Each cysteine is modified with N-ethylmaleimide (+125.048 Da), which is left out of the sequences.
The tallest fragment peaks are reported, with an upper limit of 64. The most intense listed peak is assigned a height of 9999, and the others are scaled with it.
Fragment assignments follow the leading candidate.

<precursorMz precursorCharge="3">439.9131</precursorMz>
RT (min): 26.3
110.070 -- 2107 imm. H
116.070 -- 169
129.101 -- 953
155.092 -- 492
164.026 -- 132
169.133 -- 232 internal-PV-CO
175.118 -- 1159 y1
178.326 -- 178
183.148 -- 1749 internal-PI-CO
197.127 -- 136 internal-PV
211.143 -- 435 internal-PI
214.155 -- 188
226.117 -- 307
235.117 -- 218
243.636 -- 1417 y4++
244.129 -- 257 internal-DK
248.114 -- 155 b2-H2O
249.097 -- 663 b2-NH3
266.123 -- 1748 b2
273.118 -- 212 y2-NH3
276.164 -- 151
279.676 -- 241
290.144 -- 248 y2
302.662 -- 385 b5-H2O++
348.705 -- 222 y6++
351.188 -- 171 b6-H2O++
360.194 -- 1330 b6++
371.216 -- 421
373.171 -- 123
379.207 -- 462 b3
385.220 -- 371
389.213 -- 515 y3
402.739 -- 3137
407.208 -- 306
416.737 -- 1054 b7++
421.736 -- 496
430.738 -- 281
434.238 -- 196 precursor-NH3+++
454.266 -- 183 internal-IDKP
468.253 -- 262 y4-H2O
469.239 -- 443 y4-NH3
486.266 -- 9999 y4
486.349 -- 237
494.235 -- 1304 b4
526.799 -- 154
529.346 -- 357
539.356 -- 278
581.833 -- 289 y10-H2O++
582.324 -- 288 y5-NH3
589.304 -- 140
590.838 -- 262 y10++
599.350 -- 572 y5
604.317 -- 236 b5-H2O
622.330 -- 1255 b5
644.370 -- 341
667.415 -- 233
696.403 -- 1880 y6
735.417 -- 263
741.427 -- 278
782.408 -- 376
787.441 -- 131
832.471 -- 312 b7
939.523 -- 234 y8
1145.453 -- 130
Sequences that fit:
#1 HQIDKPIPVDR (99%)
Modifications: none; Molecular formula: C58H96N18O17; Calculated monoisotopic mass: 1316.7201 Da; Explained intensity: 74%; Bonds covered: 10 of 10; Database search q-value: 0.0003; Residues whose order the peaks leave open: none

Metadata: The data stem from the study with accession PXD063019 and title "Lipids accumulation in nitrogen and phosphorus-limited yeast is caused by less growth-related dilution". Organisms in this study: Yarrowia lipolytica and Rhodotorula toruloides. Experimental condition: strain: IFO0880; material: cells; method: label-free data-dependent acquisition, Orbitrap Fusion Lumos. Proteolysis: trypsin. The fragmentation method was HCD.